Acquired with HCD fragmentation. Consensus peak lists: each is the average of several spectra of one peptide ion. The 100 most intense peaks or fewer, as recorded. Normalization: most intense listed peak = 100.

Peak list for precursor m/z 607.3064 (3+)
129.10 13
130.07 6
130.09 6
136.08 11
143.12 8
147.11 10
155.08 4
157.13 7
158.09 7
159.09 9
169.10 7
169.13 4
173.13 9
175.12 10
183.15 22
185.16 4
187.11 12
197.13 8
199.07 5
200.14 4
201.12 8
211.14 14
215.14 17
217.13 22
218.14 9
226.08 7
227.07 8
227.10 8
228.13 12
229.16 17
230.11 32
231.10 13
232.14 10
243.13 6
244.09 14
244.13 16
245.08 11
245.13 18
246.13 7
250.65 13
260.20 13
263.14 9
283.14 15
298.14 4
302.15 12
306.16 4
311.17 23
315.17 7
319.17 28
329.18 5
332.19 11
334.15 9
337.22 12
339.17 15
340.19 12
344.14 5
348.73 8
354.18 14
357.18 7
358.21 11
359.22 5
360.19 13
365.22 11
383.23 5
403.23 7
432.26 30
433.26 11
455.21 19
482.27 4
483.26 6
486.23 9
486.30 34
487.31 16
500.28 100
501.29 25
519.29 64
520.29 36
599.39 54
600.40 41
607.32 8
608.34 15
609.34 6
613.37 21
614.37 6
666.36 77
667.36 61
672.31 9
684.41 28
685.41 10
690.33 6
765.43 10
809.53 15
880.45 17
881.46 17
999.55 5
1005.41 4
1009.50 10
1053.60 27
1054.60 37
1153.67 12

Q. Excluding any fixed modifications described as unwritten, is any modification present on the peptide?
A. No modification to report.

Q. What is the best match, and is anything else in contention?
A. EGGIFWMDSLAIPANAK, secure, 99%

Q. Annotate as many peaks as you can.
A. 129.10 [y1-H2O], 130.09 [y1-NH3], 147.11 [y1], 159.09 [imm. W], 200.14 [y2-H2O], 201.12 [y2-NH3], 226.08 [b3-H2O], 228.13 [GGI internal], 244.09 [b3], 250.65 [y5(2+)], 283.14 [PAN internal], 315.17 [y3-NH3], 329.18 [a4], 332.19 [y3], 339.17 [b4-H2O], 354.18 [PANA internal], 357.18 [b4], 403.23 [y4], 483.26 [y5-NH3], 486.23 [b5-H2O], 500.28 [y5], 501.29 [y5 M+1], 613.37 [y6], 614.37 [y6 M+1], 672.31 [b6-H2O], 684.41 [y7], 685.41 [y7 M+1], 690.33 [b6], 999.55 [y10], 1005.41 [b9-H2O]

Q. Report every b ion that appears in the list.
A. b3, b4 and b6.

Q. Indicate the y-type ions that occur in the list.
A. y1, y3, y4, y5, y6, y7 and y10.

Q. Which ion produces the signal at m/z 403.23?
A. m/z 403.23: y4, the last 4 residues (ANAK), charge 1+.